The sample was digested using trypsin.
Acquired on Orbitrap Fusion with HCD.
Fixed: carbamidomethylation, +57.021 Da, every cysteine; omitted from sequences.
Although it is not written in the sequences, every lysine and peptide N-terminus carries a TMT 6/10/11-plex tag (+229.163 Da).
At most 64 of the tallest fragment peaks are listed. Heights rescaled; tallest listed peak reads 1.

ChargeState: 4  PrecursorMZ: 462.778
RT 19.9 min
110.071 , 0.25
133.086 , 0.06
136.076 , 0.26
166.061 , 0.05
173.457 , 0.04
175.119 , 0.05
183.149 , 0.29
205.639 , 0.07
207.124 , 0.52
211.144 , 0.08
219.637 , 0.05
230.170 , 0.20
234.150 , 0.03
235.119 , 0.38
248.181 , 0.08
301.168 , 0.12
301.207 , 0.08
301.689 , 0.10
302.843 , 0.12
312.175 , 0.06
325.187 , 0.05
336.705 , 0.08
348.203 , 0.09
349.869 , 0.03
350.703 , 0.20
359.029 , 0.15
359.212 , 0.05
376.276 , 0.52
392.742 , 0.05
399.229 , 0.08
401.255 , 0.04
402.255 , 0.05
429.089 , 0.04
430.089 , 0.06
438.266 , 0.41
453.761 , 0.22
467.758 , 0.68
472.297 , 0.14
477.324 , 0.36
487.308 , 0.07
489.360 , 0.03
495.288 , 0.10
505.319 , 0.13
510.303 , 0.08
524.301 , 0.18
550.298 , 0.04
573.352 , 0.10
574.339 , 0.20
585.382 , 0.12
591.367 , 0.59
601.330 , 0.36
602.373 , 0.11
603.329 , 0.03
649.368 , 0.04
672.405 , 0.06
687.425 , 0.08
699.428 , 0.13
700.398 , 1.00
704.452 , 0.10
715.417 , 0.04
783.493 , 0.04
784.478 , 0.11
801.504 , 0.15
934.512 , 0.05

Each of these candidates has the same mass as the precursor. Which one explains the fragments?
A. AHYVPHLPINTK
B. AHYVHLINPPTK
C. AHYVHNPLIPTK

(A)
How many b and y ions does each candidate match? 19 for A, 9 for B and 9 for C.

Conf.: 99%
Annotated peaks: immonium H 110.071 | immonium Y 136.076 | int(LP-CO) 183.149 | int(PH-CO) 207.124 | int(LP) 211.144 | b2++ 219.637 | whole tag 230.170 | int(PH) 235.119 | b3++ 301.168 | b1+ 301.207 | b6+++ 312.175 | int(PIN) 325.187 | int(PHL) 348.203 | b7+++ 349.869 | b4++ 350.703 | y1+ 376.276 | y5-NH3++ 392.742 | b5++ 399.229 | y5++ 401.255 | b2+ 438.266 | b6++ 467.758 | y2+ 477.324 | b7++ 524.301 | y3-H2O+ 573.352 | y3-NH3+ 574.339 | y3+ 591.367 | b3+ 601.330 | a4+ 672.405 | y4-NH3+ 687.425 | b4+ 700.398 | y4+ 704.452 | y5-H2O+ 783.493 | y5-NH3+ 784.478 | y5+ 801.504 | b6+ 934.512